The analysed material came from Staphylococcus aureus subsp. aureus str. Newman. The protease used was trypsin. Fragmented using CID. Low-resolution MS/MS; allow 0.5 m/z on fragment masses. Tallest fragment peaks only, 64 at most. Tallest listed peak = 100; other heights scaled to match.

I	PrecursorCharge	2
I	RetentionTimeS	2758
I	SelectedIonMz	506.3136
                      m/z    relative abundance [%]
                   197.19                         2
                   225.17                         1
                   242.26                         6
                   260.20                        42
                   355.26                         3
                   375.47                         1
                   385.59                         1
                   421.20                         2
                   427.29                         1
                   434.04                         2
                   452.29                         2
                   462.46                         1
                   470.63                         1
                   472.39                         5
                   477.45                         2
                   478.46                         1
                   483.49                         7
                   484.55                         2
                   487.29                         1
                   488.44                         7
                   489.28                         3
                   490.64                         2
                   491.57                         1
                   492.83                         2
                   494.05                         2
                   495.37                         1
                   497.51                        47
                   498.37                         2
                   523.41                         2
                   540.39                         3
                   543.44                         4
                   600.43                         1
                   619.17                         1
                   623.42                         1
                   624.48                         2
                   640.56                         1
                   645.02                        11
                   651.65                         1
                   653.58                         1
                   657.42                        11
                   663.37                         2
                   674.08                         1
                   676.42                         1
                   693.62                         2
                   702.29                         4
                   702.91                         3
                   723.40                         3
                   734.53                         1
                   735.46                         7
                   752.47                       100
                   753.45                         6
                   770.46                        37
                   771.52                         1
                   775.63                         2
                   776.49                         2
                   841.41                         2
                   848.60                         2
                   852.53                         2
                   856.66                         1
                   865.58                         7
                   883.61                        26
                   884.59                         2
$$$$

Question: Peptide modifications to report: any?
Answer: No, there is none to report.

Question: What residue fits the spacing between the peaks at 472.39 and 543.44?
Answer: The two peaks differ by 71.05; this matches alanine (A), residue mass 71.04.

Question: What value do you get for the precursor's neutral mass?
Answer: 1010.613 Da, where the mass equals 2 times (m/z − 1.00728).

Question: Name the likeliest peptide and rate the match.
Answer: KILNAPDLK
Assignment confidence: 99%
Next best: none

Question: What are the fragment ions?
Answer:
- y2, 260.20
- y4, 472.39
- y5, 543.44
- y6, 657.42
- y7, 770.46
- y8, 883.61
- b3, 355.26
- b5, 540.39
- b7, 752.47
- b4-NH3, 452.29
- b5-NH3, 523.41
- b7-NH3, 735.46
- b8-NH3, 848.60
- parent-H2O 2+, 497.51
- y7 isotope, 771.52
- y8 isotope, 884.59